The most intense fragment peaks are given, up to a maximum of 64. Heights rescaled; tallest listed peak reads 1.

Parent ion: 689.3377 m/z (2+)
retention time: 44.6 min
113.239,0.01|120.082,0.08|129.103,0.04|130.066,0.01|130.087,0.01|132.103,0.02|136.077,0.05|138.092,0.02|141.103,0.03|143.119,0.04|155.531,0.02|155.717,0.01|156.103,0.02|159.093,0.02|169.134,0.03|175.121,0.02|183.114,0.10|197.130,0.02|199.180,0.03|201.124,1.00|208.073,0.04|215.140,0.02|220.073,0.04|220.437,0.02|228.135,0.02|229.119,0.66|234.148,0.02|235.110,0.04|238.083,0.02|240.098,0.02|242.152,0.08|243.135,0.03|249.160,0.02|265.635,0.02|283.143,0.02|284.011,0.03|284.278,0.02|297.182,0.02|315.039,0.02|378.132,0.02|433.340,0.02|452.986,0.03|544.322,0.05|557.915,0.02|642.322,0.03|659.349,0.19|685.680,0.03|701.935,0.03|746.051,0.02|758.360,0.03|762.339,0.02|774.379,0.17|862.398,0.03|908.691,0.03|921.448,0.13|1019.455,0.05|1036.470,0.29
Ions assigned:
- a2, 201.124
- b2, 229.119
- y8, 1036.470
- y5, 659.349
- y6, 774.379
- y7, 921.448
- immonium F, 120.082
- y2-H2O, 242.152
- y4, 544.322
- y8-NH3, 1019.455
- y2-NH3, 243.135
- y5-NH3, 642.322
- DFD internal, 378.132
- y1, 132.103
Sequences that fit:
1. DLIDFDDRQQI: 99%
Chemical formula: C59H92N16O22
Precursor mass error: +2.6 ppm
Intensity explained: 72%
Taxon: Homo sapiens
Residues whose order the peaks leave open: D1-L2, R8-Q10

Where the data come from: The sample was taken from Homo sapiens. For these spectra the fragmentation method was HCD.